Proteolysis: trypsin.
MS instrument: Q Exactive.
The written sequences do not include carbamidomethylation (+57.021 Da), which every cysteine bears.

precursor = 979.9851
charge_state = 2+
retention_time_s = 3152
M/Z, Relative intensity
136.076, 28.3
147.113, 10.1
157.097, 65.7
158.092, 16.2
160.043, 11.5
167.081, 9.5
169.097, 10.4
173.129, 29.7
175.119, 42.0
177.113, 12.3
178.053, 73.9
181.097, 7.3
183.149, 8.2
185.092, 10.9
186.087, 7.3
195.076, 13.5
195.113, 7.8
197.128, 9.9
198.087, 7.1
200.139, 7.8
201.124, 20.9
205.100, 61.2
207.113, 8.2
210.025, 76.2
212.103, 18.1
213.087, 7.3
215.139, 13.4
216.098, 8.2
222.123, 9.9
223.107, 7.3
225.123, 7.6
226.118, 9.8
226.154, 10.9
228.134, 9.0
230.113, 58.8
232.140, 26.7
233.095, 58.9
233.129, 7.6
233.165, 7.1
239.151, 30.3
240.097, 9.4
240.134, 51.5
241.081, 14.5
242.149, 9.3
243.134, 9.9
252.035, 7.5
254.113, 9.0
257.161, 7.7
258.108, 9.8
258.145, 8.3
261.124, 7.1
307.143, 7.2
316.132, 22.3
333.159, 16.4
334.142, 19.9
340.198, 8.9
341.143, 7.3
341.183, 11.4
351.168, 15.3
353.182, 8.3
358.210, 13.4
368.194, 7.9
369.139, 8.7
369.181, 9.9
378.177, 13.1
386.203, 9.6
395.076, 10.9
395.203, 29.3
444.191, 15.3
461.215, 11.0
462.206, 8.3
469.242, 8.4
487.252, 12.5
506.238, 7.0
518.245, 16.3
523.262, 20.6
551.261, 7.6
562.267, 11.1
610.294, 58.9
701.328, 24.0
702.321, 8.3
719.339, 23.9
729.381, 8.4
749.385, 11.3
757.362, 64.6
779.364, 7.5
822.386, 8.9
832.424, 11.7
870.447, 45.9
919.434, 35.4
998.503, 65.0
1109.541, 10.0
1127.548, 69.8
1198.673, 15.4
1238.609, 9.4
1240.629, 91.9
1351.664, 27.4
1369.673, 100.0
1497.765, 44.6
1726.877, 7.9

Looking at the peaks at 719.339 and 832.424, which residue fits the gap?
Gap: 113.085 | Match: leucine or isoleucine (L/I) | Residue mass: 113.084

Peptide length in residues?
16 residues.

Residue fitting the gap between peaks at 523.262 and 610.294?
Spacing 87.032 -> serine (S), residue mass 87.032.

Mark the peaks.
mz,ion
136.076,Y immonium
158.092,y1-17
175.119,y1
198.087,int(SQ-18)
205.100,a2
212.103,int(TQ-18)
215.139,int(EL-28)
216.098,int(SQ)
225.123,int(EL-18)
230.113,int(TQ)
232.140,y2
233.095,b2
240.097,int(EQ-18)
240.134,int(KE-18)
242.149,int(QL)
243.134,int(EL)
257.161,int(QK)
258.108,int(EQ)
258.145,int(KE)
316.132,b3-18
334.142,b3
340.198,int(TQK-18)
358.210,int(TQK)
368.194,int(QKE-18)
378.177,y3-17
386.203,int(QKE)
395.203,y3
444.191,b4-18
462.206,b4
487.252,int(TQKE)
506.238,y4-17
523.262,y4
610.294,y5
701.328,b6-18
719.339,b6
749.385,y12^2+
757.362,y6
832.424,b7
870.447,y7
998.503,y8
1109.541,y9-18
1127.548,y9
1240.629,y10
1351.664,y11-18
1369.673,y11
1497.765,y12
1726.877,y14

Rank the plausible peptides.
TMTQKELEQLFSQYGR
Match confidence: very strong, 99%
Close rivals: none

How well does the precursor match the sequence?
Taking 979.9857 as the calculated m/z, the error equals -0.6 ppm.

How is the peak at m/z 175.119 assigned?
For m/z 175.119, the assignment is y1: the last residue (R), charge 1+.

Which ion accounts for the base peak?
m/z 1369.673 corresponds to y11, i.e. the last 11 residues (ELEQLFSQYGR), charge 1+.